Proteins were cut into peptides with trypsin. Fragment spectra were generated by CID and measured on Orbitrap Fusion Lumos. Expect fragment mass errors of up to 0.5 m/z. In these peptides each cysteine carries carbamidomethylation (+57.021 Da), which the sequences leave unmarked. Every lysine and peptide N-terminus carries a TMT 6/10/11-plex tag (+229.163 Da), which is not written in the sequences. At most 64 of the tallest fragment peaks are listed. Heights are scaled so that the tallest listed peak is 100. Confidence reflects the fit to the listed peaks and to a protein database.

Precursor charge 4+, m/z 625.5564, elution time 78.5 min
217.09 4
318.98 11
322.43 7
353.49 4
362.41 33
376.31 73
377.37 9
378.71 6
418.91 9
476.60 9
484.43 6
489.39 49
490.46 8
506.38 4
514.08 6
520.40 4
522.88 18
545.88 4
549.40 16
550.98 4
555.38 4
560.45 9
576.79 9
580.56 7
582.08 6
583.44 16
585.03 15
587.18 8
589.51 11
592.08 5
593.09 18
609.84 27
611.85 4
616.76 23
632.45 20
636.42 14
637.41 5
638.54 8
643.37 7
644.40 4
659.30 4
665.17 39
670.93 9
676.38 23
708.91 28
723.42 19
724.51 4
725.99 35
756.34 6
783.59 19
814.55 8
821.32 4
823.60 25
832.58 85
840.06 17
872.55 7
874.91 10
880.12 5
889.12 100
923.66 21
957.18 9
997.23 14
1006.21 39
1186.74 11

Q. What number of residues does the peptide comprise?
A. A total of 17 residues.

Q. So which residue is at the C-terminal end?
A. K, that is, lysine.

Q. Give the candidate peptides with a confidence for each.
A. SHILEDDENS[Phospho]VDISM[Oxidation]LK (98%)

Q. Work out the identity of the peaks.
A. 318.98 (y3 2+), 362.41 (y4 2+), 376.31 (y1), 377.37 (y1 M+1), 418.91 (y5 2+), 476.60 (y6 2+), 489.39 (y2), 490.46 (y2 M+1), 520.40 (b7 2+), 549.40 (b3-H2O), 560.45 (y8-H3PO4 2+), 585.03 (b8 2+), 636.42 (y3), 637.41 (y3 M+1), 676.38 (b10-H3PO4 2+), 723.42 (y4), 724.51 (y4 M+1), 783.59 (b12-H3PO4 2+), 823.60 (b12-H2O 2+), 832.58 (b12 2+), 840.06 (b13-H3PO4 2+), 889.12 (b13 2+), 923.66 (b14-H2O 2+), 957.18 (b15-H3PO4 2+), 997.23 (b15-H2O 2+), 1006.21 (b15 2+)

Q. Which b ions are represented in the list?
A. b7, b8, b12, b13 and b15.

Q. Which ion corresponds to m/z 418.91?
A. The m/z 418.91 peak is y5 2+, meaning the last 5 residues (ISMLK), charge 2+.